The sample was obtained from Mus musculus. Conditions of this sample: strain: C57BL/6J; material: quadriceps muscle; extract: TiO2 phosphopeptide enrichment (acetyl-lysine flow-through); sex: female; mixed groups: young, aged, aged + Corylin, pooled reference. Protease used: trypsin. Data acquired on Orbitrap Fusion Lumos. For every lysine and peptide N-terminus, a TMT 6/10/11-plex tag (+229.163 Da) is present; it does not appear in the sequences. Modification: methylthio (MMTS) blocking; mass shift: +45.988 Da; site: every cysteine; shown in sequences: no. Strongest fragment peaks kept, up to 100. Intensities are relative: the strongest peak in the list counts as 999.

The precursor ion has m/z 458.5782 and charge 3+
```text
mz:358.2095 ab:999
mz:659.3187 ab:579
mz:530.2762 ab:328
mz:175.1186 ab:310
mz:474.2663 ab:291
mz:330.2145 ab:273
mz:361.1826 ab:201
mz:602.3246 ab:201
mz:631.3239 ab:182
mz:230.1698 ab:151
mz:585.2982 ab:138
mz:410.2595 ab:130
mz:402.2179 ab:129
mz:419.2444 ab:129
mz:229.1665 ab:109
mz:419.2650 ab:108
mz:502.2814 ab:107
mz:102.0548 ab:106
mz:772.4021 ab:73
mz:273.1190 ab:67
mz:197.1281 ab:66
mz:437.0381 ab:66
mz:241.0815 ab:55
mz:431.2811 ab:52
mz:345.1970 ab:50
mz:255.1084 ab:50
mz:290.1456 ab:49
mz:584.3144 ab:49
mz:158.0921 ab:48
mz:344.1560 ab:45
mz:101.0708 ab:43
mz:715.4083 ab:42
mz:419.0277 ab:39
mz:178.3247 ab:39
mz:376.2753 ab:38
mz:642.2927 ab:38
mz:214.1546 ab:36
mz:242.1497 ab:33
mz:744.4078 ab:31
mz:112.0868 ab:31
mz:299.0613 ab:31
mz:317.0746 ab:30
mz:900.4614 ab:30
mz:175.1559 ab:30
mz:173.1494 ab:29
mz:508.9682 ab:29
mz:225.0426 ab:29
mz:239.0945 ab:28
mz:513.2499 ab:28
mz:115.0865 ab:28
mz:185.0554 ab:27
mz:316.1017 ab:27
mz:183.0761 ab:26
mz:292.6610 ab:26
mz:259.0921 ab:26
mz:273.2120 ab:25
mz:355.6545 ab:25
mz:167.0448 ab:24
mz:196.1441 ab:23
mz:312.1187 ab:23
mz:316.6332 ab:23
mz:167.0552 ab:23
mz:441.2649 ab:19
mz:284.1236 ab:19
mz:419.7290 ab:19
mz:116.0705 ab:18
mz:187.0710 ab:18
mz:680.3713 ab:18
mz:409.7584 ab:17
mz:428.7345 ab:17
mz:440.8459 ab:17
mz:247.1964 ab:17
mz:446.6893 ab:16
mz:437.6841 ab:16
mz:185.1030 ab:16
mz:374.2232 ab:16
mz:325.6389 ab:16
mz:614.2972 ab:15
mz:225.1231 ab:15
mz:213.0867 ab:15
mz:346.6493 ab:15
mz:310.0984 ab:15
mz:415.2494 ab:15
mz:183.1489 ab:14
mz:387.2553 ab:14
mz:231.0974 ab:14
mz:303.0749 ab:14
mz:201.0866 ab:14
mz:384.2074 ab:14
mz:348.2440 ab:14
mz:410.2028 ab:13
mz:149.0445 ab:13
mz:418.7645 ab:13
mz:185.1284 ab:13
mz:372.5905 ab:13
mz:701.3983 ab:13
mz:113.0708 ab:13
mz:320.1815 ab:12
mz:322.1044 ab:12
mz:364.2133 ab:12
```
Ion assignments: 175.1186: y1 | 290.1456: y2 | 361.1826: y3 | 474.2663: y4 | 602.3246: y5 | 715.4083: y6 | 358.2095: y6 2+ | 345.1970: b1 | 402.2179: b2 | 530.2762: b3 | 659.3187: b4 | 772.4021: b5 | 900.4614: b6 | 158.0921: y1-NH3 | 273.1190: y2-NH3 | 344.1560: y3-NH3 | 584.3144: y5-H2O | 585.2982: y5-NH3 | 292.6610: y5-H2O 2+ | 384.2074: b2-H2O | 513.2499: b3-NH3 | 642.2927: b4-NH3 | 374.2232: a2 | 502.2814: a3 | 631.3239: a4 | 744.4078: a5 | 185.1284: int(IA) | 187.0710: int(AD) | 214.1546: int(LQ-CO) | 242.1497: int(LQ) | 101.0708: Imm-Q | 102.0548: Imm-E | 112.0868: Imm-R-NH3 | 230.1698: tag ion
Best match: DGQELQIADR [99%]
Modifications: only the fixed ones
Chemical formula: C54[13C]4H97N16[15N]O21
Theoretical neutral mass: 1372.7149 Da
Precursor mass error: -1.6 ppm
Matched intensity: 67%
Backbone bonds with an ion: 9 of 9
Taxon: Mus musculus
Order not shown by the fragments: none